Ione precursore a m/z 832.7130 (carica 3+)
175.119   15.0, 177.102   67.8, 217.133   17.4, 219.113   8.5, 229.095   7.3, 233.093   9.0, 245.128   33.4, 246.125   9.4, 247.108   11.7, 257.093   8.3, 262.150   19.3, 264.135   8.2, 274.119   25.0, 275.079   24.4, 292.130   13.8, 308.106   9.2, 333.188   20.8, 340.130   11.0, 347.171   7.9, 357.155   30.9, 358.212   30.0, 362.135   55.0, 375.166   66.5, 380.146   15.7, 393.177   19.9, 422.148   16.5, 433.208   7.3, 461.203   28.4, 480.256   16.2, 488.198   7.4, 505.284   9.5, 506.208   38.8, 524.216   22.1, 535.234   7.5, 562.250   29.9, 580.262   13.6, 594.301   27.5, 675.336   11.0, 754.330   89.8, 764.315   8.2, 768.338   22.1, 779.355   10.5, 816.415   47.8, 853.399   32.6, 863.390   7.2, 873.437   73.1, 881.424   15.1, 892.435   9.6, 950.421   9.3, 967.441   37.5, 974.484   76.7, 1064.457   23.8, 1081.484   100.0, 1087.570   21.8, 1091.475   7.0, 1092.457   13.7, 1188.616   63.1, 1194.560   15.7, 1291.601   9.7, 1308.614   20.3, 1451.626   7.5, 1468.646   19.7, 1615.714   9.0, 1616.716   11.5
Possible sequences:
1. (cam)-FSTMPFLFC(cam)NINNVC(cam)NFASR | 0.75
Measured neutral mass: 2495.117 Da
Annotated peaks:
y1 175.119
a1 177.102
internal PF-CO 217.133
internal FA 219.113
internal NN 229.095
internal PF 245.128
y2 262.150
a2 264.135
b2-H2O 274.119
internal C(cam)N 275.079
b2 292.130
internal FC(cam) 308.106
y3 333.188
internal PFL 358.212
b3-H2O 375.166
b3 393.177
internal FC(cam)N 422.148
y4 480.256
internal PFLF 505.284
b4-H2O 506.208
b4 524.216
internal LFC(cam)N 535.234
y5 594.301
y6 754.330
b6 768.338
internal PFLFC(cam)N 779.355
y7 853.399
b7 881.424
y8-NH3 950.421
y8 967.441
y9-NH3 1064.457
y9 1081.484
y10 1194.560
y11 1308.614
y12-NH3 1451.626
y12 1468.646
y13 1615.714
y13 M+1 1616.716

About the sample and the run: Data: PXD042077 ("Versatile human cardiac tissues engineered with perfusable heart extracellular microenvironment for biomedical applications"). The sample is from Sus scrofa domesticus. Conditions of this sample: material: decellularized heart extracellular matrix hydrogel. Enzymatic digestion was performed using trypsin. The instrument in this experiment was Q Exactive HF; ions were fragmented by HCD.